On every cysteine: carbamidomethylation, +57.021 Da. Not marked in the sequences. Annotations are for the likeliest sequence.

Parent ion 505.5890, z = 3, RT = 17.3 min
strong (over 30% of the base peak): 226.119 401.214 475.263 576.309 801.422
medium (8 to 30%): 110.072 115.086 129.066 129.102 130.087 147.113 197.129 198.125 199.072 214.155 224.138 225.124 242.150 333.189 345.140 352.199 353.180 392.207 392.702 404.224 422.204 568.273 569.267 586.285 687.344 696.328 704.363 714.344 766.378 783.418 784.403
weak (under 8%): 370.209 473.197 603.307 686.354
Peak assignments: 333.19 y3, 404.22 y4, 475.26 y5, 576.31 y6, 704.36 y7, 801.42 y8, 401.21 y8^2+, 242.15 b2, 370.21 b3, 586.29 b5, 714.34 b6, 686.35 y7-18, 687.34 y7-17, 783.42 y8-18, 784.40 y8-17, 392.21 y8-18^2+, 392.70 y8-17^2+, 224.14 b2-18, 225.12 b2-17, 352.20 b3-18, 353.18 b3-17, 568.27 b5-18, 696.33 b6-18, 214.16 a2, 198.13 internal QP-28, 226.12 internal QP, 345.14 internal QSE, 473.20 internal QSEQ
Match: QLQSEQPQTAAARS, secure, 99%
Monoisotopic mass: 1513.7485 Da | Precursor mass error: -2.2 ppm | Explained intensity: 79% | Cleavages seen: 9 of 13 | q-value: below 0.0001 | Observed mass: 1513.745 Da | Residues the ladder does not order: Q1-L2, S4-E5, A12-S14

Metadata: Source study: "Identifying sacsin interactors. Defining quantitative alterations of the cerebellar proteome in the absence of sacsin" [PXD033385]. Organisms in this study: Homo sapiens and Mus musculus. Experimental condition: strain: C57BL/6; material: cerebellum; genotype: wild type; extract: whole tissue lysate (8 M urea); method: Orbitrap Exploris 480. Protein digestion was performed with trypsin. Spectra were acquired by HCD fragmentation.